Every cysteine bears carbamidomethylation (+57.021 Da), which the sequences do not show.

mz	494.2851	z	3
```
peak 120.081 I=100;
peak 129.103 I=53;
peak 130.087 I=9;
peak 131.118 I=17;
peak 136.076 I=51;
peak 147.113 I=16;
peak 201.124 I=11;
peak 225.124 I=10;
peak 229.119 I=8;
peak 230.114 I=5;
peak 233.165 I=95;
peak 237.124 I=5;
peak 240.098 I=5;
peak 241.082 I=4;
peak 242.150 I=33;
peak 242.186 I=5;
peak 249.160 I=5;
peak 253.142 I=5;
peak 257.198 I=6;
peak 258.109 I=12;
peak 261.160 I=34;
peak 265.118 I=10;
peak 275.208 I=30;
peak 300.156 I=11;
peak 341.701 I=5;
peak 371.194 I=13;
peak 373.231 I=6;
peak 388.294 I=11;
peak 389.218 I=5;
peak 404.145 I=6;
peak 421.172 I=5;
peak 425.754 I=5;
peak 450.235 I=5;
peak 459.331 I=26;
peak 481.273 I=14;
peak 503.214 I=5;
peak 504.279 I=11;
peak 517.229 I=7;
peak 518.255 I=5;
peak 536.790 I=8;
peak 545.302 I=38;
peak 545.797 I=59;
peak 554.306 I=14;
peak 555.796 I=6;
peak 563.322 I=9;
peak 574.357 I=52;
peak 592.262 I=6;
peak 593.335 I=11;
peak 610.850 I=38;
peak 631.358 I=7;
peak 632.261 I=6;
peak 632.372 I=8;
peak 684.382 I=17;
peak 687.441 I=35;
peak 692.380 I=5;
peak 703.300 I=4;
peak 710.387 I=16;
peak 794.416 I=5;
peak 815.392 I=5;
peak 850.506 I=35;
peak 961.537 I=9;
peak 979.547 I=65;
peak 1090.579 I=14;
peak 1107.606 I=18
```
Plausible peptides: {"LFLQEYLDAIKK": "firm, 99%"}
Elemental formula: C71H113N15O19
Calculated mass: 1479.8337 Da
Matched intensity: 83%
From protein: Serpin B3 (SERPINB3, P29508)
Residues: 114-125
Protein's organism: Homo sapiens
Order not shown by the fragments: none
Marked peaks:
120.08 → imm. F
129.10 → y1-H2O
130.09 → y1-NH3
136.08 → imm. Y
147.11 → y1
201.12 → LD-CO internal
229.12 → LD internal
230.11 → QE-CO internal
233.17 → a2
240.10 → QE-H2O internal
242.15 → LQ internal
242.19 → IK internal
257.20 → y2-H2O
258.11 → QE internal
261.16 → b2
275.21 → y2
300.16 → LDA internal
371.19 → LQE internal
388.29 → y3
389.22 → FLQ internal
421.17 → QEY internal
425.75 → y7(2+)
459.33 → y4
481.27 → y8-H2O(2+)
545.30 → y9-H2O(2+)
545.80 → y9-NH3(2+)
554.31 → y9(2+)
574.36 → y5
610.85 → y10(2+)
684.38 → y11(2+)
687.44 → y6
794.42 → b6
850.51 → y7
961.54 → y8-H2O
979.55 → y8
1090.58 → y9-NH3
1107.61 → y9

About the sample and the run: Sampled organism(s): Homo sapiens. The experiment used HCD for fragmentation.